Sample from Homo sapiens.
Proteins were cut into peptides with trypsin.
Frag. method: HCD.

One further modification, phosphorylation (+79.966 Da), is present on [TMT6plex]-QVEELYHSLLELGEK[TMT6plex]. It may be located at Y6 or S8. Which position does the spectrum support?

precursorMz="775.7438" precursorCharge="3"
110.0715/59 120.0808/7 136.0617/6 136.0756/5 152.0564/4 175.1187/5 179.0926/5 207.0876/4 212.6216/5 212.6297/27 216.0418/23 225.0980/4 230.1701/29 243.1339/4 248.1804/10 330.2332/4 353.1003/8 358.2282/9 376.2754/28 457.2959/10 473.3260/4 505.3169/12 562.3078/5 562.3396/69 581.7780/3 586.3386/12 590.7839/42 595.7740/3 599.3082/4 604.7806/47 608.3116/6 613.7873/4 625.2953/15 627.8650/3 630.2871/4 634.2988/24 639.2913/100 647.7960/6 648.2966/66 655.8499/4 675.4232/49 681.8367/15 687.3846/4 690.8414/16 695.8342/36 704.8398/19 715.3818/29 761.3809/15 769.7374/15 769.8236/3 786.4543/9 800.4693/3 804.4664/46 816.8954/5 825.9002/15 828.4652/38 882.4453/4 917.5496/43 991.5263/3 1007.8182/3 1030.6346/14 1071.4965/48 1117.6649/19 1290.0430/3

The modification must be on Y6, not on S8, to fit b7^2 at 604.7806, b6 at 1071.4965 and y8 at 1117.6649. Y6 carries the modification: [TMT6plex]-QVEELY[Phospho]HSLLELGEK[TMT6plex].

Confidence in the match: 0.99
Ions assigned:
110.07  imm. H
136.08  imm. Y
207.09  internal-HS-H2O
216.04  imm. Y(ph)
225.10  internal-HS
230.17  tag ion
243.13  internal-EL
330.23  a1
358.23  b1
376.28  y1
457.30  b2
505.32  y2
562.34  y3
586.34  b3
595.77  b7-H2O^2
604.78  b7^2
627.87  y9^2
639.29  b8-H2O^2
648.30  b8^2
675.42  y4
687.38  a4
695.83  b9-H2O^2
704.84  b9^2
715.38  b4
761.38  b10^2
769.74  parent-H2O^3
786.45  y5-H2O
800.47  a5
804.47  y5
816.90  b11-H2O^2
825.90  b11^2
828.47  b5
882.45  b12^2
917.55  y6
1030.63  y7
1071.50  b6
1117.66  y8